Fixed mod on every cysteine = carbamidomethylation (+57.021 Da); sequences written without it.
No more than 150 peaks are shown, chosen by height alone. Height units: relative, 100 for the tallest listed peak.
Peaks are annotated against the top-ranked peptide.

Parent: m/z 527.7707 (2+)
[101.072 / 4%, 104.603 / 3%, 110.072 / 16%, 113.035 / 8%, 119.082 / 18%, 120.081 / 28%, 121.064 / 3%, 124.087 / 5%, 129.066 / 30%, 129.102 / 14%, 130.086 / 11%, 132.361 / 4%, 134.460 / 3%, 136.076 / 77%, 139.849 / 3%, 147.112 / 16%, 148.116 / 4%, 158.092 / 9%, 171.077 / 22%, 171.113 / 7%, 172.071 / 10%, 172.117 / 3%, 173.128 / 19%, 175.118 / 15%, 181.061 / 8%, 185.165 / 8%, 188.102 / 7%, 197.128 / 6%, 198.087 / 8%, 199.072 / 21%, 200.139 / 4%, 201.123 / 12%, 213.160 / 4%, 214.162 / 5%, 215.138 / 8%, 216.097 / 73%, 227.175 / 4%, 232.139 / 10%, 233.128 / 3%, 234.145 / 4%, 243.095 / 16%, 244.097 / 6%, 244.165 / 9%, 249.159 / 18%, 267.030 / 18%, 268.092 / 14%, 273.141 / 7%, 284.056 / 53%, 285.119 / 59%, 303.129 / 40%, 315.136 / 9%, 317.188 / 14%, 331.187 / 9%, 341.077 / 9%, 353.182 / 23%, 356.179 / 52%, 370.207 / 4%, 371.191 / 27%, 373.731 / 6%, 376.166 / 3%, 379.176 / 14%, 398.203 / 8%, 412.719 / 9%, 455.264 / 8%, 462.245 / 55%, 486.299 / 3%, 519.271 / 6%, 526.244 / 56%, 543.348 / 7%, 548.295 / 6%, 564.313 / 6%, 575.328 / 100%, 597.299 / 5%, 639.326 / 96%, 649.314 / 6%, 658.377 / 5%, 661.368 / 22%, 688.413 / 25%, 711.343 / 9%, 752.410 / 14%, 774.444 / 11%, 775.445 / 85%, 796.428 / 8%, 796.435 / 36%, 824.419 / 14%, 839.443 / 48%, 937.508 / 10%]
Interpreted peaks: 120.08 imm F, 158.09 y1-NH3, 175.12 y1, 188.10 a2, 198.09 b2-H2O, 199.07 b2-NH3, 216.10 b2, 232.14 y2, 285.12 b3-H2O, 303.13 b3, 379.18 y3, 398.20 b4-H2O, 462.25 y4-CH4SO, 575.33 y5-CH4SO, 639.33 y5, 688.41 y6-CH4SO, 752.41 y6, 775.45 y7-CH4SO, 839.44 y7
Sequence: TNSILFM(ox)GR 99%
PTMs: oxidation on M7; Formula: C45H75N13O14S; Share of listed intensity explained: 45%; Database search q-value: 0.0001; From protein: Serpin H1 (serpinh1a, A8WFU6); Residues: 382-390; Protein's organism: Danio rerio; Precursor neutral mass: 1053.527 Da; Stretches of unproven order: T1-N2, L5-F6

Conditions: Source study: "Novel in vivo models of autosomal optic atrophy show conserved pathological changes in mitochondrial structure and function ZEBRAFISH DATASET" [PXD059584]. Species of origin: Danio rerio. Recorded for this sample: material: larval heads. enzyme=trypsin. Measured on Q Exactive. Fragments with a clear isotope pattern were recalculated as singly charged ions.